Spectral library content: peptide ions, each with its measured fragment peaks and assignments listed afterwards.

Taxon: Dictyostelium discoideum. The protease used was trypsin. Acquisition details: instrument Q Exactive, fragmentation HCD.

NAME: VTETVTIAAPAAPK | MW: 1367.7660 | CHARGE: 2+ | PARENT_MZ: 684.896
102.056(930) immonium E
110.072(1213)
120.081(1428)
128.108(1230)
129.103(2358) y1-H2O+
130.087(453) y1-NH3+
136.076(1072)
141.103(494) int. AP-CO
147.113(1301) y1+
149.045(499)
155.118(445)
167.057(1871)
169.098(1853) int. AP
173.129(4397) a2+
175.120(1070)
183.113(4036) b2-H2O+
185.093(419)
187.144(1637) int. TI-CO
201.124(4561) b2+
203.103(949) int. TE-CO
213.088(2563) int. TE-H2O
215.140(912) int. TI
221.086(464)
225.043(1976)
226.157(961) y2-H2O+
231.098(2346) int. TE
239.095(3335)
240.135(2566) int. AAP
244.167(7476) y2+
284.162(1203)
285.011(1326)
286.177(1223) int. TIA
299.062(1577)
311.173(1411) int. AAPA
312.157(2646) b3-H2O+
314.135(3306) int. TET-H2O
315.203(1998) y3+
330.168(490) b3+
332.145(1573) int. TET
341.020(1019)
355.071(4124)
359.029(10000)
382.210(1210)
383.226(381)
385.206(497)
395.194(1803)
413.205(4673) b4-H2O+
418.998(744)
429.091(3462)
431.216(1741) b4+
467.239(389)
483.295(8540) y5+
514.255(880)
554.334(2852) y6+
595.305(400)
609.330(906)
625.369(5396) y7+
738.453(2942) y8+
788.459(433)
839.502(8433) y9+
938.573(1571) y10+
939.564(1093)
1039.602(1697)
1169.653(464)
$$$$
P(correct): 0.99

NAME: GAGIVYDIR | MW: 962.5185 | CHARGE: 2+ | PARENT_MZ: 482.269
69.611(445)
70.066(446)
72.082(1864) immonium V
84.082(594)
86.097(10000) immonium L/I
101.072(2722) a2+
120.082(784)
129.066(2256) b2+
129.103(489)
130.087(513)
136.076(1525) immonium Y
143.119(4717) int. GI-CO
147.113(540)
171.114(456) int. GI
175.119(1711) y1+
186.088(2771) b3+
201.125(497)
253.167(565)
271.177(2864) y2-NH3+
288.204(9878) y2+
439.525(531)
566.294(2568) y4+
665.364(5894) y5+
835.470(891) y7+
$$$$
P(correct): 0.99

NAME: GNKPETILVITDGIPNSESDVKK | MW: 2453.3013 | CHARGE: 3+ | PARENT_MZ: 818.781
183.150(1631) int. IP-CO
211.144(871) int. IP
212.104(640) int. PN
217.083(467) int. TD
226.120(612)
252.110(1216)
274.104(698) int. TDG
275.209(504) y2+
283.141(472) b3-NH3+
328.150(728) int. PET
361.692(253) b7-H2O++
361.739(715)
374.278(471) y3+
387.189(524) int. ITDG
401.205(1780)
427.243(244) b8++
428.178(412) int. PNSE
441.237(464) int. PETI
476.780(243) b9++
493.746(346) y9-NH3++
502.258(3230) y9++
506.295(677)
554.323(800) int. PETIL
576.334(668) y5+
612.226(248)
630.238(1528) int. PNSESD
653.392(687) int. PETILV
684.649(409)
701.316(520)
729.313(734)
735.310(419)
740.398(1415) b7+
753.322(439)
754.317(468)
781.478(450)
792.411(972) y7+
853.494(1547) b8+
854.484(603)
854.889(896)
857.397(837)
906.457(790) y8+
918.920(847)
936.512(433)
952.551(2384) b9+
975.438(429)
975.942(837)
980.450(436)
985.494(583) y9-H2O+
986.491(644) y9-NH3+
995.474(512)
1003.508(10000) y9+
1006.533(414)
1017.463(620)
1017.973(883)
1026.481(476)
1026.966(440)
1065.639(813) b10+
1173.630(874) y11+
1174.615(489)
1288.626(818) y12+
1289.654(621)
1338.733(1407) b13+
1389.695(1367) y13+
1502.764(555) y14+
$$$$
P(correct): 0.99